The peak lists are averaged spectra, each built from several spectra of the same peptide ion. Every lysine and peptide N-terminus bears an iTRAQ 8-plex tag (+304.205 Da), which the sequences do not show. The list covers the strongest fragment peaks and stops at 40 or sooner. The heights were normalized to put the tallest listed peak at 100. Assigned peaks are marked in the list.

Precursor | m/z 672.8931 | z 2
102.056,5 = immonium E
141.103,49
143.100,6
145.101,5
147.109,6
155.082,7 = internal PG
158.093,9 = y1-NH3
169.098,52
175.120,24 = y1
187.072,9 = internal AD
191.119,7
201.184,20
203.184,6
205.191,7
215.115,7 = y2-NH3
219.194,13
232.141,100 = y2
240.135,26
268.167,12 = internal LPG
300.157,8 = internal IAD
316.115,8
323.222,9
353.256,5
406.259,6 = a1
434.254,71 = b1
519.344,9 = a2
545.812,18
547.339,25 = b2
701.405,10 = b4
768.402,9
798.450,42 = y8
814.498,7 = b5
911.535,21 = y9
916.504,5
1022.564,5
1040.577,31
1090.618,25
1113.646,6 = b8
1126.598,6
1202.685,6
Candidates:
1) ELPGLIADGR - 0.99
Mods: only the fixed ones
Formula: C52[13C]7H101N16[15N]O18
Species: Escherichia coli
Residues whose order the peaks leave open: P3-G4, I6-D8

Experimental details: The sample is from Escherichia coli. Which fragmentation method? HCD.